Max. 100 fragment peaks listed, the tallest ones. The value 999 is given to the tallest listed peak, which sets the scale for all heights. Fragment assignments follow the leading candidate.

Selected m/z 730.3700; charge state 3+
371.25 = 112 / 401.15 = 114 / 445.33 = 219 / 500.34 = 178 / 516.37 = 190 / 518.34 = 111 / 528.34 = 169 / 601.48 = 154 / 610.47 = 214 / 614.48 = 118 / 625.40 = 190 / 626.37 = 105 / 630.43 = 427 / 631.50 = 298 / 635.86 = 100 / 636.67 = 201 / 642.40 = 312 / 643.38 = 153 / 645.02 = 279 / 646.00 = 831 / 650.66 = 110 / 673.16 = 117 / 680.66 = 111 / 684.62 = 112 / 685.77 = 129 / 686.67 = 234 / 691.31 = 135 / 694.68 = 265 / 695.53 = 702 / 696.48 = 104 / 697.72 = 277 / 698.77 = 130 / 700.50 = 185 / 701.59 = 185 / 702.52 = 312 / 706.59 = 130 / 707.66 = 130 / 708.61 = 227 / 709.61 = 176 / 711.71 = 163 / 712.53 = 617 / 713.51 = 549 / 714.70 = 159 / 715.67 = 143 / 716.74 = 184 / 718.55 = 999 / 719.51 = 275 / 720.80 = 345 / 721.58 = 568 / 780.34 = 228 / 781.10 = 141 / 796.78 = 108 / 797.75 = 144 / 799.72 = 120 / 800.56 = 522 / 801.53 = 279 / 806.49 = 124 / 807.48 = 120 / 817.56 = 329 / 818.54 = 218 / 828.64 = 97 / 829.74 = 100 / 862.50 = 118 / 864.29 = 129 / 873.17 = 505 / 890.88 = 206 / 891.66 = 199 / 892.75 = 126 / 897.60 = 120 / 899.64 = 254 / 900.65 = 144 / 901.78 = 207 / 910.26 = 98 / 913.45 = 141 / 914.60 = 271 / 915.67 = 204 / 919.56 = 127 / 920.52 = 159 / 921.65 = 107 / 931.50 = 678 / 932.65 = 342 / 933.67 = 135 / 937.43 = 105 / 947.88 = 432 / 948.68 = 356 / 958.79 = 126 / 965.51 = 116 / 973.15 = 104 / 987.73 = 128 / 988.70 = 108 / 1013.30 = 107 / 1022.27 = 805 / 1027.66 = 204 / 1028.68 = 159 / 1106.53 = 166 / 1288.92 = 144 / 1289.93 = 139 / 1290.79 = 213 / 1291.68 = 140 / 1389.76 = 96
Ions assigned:
445.33: y4
516.37: y5
630.43: y6
800.56: y8
899.64: y9
958.79: y19^2
920.52: b9
1106.53: b11
610.47: b12^2
646.00: b13^2
1389.76: b14
695.53: b14^2
780.34: b16^2
873.17: b18^2
965.51: b20^2
1022.27: b21^2
371.25: y3-17
801.53: y8 isotope
900.65: y9 isotope
921.65: b9 isotope
Proposed peptide: SGETEDSTIADLAVAVNAGQIK (confidence 90%)
Mods: none
Chemical formula: C91H153N25O37
Intensity explained: 27%
Cleavages seen: 11 of 21
From protein: Enolase (eno, Q181T5)
Location: 369-390
Stretches of unproven order: S1-E3, T4-I9, A10-D11, A15-V16, G19-Q20

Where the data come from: Material from Clostridioides difficile 630 was analysed. Experimental condition: strain: 630Δerm; material: cells; extract: cytosolic protein fraction; medium: brain heart infusion (BHI) complex medium; time: late exponential phase; internal standard: 15N-labelled cells grown on 15N-CDCM. Digestion enzyme: trypsin. How were the spectra acquired? On LTQ Orbitrap Velos, using CID. Fragment m/z values are accurate only to about 0.5.